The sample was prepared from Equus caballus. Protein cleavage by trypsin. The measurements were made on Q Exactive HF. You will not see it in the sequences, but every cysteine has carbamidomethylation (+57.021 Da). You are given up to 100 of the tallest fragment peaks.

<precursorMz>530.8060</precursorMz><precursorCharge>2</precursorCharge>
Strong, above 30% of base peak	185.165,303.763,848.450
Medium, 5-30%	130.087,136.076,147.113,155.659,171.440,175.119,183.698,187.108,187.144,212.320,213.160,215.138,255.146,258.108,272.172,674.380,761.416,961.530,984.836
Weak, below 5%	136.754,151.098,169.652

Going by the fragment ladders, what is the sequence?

Precursor neutral mass is 1059.597 Da (m/z 530.8060, charge state 2+).

y ions: C-terminus first, starting mass water plus a proton (19.018):
y1 175.119: +156.101 = R
y2 272.172: +97.053 = P
y ion 674.380: +402.208 = a gap, not read here
y ion 761.416: +87.036 = S
y ion 848.450: +87.034 = S
y ion 961.530: +113.080 = L/I
Last y ion to MH+: 99.07 = V

Combined: VLSS<gap 402.208>PR. These steps give only the mass of each gap. Each L may be isoleucine.

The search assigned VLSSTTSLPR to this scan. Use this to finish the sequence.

Gap 402.208 -> TTSL (402.211)
The peptide's calculated mass is 1059.592 Da.

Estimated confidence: very strong, 99%
Ion assignments:
* 175.119 = y1
* 185.165 = a2
* 213.160 = b2
* 255.146 = y2-NH3
* 272.172 = y2
* 674.380 = y6
* 761.416 = y7
* 848.450 = y8
* 961.530 = y9